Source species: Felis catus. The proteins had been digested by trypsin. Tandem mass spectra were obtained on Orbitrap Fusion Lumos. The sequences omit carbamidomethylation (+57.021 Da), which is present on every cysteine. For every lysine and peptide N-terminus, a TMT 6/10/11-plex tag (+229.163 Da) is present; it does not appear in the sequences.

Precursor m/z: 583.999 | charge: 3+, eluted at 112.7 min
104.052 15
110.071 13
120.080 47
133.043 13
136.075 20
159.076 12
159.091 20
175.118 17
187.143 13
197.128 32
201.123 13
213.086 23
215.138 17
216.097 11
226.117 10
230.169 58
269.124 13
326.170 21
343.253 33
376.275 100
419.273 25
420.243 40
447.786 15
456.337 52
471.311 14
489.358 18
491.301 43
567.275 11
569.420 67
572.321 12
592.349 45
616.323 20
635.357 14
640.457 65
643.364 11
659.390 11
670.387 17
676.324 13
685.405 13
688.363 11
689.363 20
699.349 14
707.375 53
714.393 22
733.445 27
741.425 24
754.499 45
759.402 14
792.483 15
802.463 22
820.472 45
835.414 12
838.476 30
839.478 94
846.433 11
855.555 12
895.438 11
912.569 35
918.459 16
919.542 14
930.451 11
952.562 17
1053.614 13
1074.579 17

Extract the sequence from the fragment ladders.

The 3+ precursor at m/z 583.999 corresponds to a neutral mass of 1748.975 Da.

Start at 19.018 (water plus a proton) and follow the y series from the C-terminus:
y1 376.275: +357.257 = K(+229.16)
y2 491.301: +115.026 = D
y3 592.349: +101.048 = T
y4 707.375: +115.026 = D
y6 895.438: +188.063 = a gap that fits G + M, or S + T (order open)
From the final y ion to the full peptide (MH+): 854.54 = a stretch of undetermined residues

b fragments, read from the N-terminus, starting with one proton (1.007):
b1 343.253: +342.246 = L/I with the terminal +229.16
b2 456.337: +113.084 = L/I
b3 569.420: +113.083 = L/I
b4 640.457: +71.037 = A
b5 754.499: +114.042 = N
b6 855.555: +101.056 = T
b7 912.569: +57.014 = G

Joining the ladders at b 912.569 and y 707.375: 131.05 = M

matched_peptide = ILIANTGMDTDK; calculated_mass = 1748.975 Da. Caveat: nothing in these steps tells L from I.

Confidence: 0.99
Peak annotations: 376.275 -> y1, 569.420 -> b3, 640.457 -> b4, 230.169 -> whole tag, 707.375 -> y4, 456.337 -> b2, 592.349 -> y3, 754.499 -> b5, 491.301 -> y2, 912.569 -> b7, 343.253 -> b1, 689.363 -> y4-H2O, 104.052 -> imm. M, 855.555 -> b6, 895.438 -> y6